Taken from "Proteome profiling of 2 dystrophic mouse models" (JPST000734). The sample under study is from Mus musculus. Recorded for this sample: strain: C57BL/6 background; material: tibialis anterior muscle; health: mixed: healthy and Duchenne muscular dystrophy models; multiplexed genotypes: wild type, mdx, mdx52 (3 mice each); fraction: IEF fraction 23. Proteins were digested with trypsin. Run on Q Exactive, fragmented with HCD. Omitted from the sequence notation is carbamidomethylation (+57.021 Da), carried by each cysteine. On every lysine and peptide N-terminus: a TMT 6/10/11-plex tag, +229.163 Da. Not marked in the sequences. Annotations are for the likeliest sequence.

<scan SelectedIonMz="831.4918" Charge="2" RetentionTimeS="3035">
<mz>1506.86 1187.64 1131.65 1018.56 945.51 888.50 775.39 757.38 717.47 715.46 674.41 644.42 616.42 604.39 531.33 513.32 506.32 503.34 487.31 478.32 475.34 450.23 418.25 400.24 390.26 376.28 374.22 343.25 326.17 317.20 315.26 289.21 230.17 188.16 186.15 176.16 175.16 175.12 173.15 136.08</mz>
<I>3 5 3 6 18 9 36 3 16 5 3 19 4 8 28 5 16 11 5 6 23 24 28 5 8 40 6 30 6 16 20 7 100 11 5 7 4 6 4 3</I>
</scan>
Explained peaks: y1 376.28; y2 475.34; y3 604.39; y4 717.47; y7 1018.56; y8 1131.65; b1 317.20; b2 418.25; b3 531.33; b4 644.42; b5 715.46; b7 945.51; b9 1187.64; b2-H2O 400.24; b3-H2O 513.32; a1 289.21; a2 390.26; a3 503.34; a4 616.42; cleaved tag 230.17
What it could be: {"STLLADDLEVK": 0.99}
Mods: only the fixed ones
Chemical formula: C68[13C]8H130N14[15N]2O24
Bond coverage: 9 of 10
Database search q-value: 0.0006
Source protein: Protein EVI2B (Evi2b, Q8VD58)
Protein positions: 281-291
Species: Mus musculus
Order taken from the database: none